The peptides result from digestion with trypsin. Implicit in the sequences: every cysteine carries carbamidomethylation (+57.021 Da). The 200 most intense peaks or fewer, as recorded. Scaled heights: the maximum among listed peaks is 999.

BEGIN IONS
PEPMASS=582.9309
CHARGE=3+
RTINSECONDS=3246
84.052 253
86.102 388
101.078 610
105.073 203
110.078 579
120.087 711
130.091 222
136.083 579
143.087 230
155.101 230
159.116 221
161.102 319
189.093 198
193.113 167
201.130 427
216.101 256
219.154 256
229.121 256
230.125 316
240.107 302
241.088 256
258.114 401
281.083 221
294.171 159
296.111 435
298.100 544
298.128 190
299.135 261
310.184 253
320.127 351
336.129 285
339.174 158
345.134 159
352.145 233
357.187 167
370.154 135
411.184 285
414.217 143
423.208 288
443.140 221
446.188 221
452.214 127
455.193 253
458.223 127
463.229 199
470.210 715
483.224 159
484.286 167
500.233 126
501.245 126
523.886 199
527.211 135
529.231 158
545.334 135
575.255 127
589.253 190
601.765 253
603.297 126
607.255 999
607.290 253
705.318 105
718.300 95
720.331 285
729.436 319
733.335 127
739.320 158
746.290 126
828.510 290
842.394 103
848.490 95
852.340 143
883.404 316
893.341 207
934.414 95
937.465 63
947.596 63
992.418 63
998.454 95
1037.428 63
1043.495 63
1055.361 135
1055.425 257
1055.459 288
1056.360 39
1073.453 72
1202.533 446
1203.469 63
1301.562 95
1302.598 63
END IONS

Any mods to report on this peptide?
No, none.

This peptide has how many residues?
Its length is 14 residues.

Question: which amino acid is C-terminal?
Lysine (K)

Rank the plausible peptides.
TSQEVFGDYIHCYK (confidence 0.99)

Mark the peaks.
607.255 = y4 | 470.210 = y3 | 1202.533 = y9 | 320.127 = int FGD | 883.404 = y6 | 1055.459 = y8 | 411.184 = int IHC | 720.331 = y5 | 299.135 = b3-H2O | 310.184 = y2 | 601.765 = y9²⁺ | 130.091 = y1-NH3 | 446.188 = b4 | 189.093 = b2 | 589.253 = y4-H2O | 345.134 = int SQE | 414.217 = int YIH | 998.454 = y7 | 1301.562 = y10 | 1037.428 = y8-H2O

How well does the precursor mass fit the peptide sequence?
From the calculated m/z, 582.9313, an error of -0.6 ppm follows.

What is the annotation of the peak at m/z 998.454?
m/z 998.454 represents y7, namely the last 7 residues (DYIHCYK), charge 1+.

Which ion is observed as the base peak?
The ion y4 accounts for m/z 607.255: the last 4 residues (HCYK), charge 1+.

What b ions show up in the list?
b2 and b4.